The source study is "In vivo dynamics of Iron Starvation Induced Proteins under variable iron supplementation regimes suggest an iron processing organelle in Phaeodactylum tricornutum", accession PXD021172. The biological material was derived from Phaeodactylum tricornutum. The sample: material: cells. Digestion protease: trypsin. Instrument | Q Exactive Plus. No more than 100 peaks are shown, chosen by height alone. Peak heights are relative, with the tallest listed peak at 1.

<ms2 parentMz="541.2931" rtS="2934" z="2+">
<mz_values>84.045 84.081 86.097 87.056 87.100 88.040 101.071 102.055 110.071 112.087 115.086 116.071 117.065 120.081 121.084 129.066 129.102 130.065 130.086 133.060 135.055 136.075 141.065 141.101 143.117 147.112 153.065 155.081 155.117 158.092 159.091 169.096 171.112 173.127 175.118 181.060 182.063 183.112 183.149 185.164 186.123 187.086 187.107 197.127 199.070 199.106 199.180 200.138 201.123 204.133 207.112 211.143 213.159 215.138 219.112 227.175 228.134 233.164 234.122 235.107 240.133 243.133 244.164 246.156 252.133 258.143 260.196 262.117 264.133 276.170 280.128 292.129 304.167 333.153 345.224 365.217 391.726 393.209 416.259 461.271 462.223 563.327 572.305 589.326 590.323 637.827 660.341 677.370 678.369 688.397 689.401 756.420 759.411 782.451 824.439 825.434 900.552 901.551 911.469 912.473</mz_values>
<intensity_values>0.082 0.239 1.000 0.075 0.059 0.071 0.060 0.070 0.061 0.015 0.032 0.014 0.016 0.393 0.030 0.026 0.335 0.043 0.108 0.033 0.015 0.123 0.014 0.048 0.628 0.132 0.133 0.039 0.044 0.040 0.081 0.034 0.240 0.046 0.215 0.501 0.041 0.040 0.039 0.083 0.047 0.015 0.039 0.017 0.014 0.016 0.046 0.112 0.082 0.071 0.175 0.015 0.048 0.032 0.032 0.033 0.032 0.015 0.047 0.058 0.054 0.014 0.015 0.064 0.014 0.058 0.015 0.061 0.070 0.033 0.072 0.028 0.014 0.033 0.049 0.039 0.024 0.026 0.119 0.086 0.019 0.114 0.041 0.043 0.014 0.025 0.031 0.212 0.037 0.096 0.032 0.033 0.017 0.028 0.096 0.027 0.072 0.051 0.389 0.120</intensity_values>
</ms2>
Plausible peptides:
#1 AVSFNFAVAR, 0.99
Modified residues: none; Molecular formula: C50H76N14O13; Monoisotopic mass: 1080.5716 Da; Intensity explained: 35%; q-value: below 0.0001; Precursor neutral mass: 1080.572 Da; Residues whose order the peaks leave open: A1-V2
Labelled peaks: 87.056 [Imm-N] | 112.087 [Imm-R-NH3] | 120.081 [Imm-F] | 121.084 [Imm-F 13C] | 143.117 [a2] | 158.092 [y1-NH3] | 171.112 [b2] | 175.118 [y1] | 240.133 [b3-H2O] | 246.156 [y2] | 258.143 [b3] | 333.153 [internal NFA] | 345.224 [y3] | 416.259 [y4] | 563.327 [y5] | 660.341 [y6-NH3] | 677.370 [y6] | 678.369 [y6 13C] | 824.439 [y7] | 911.469 [y8] | 912.473 [y8 13C]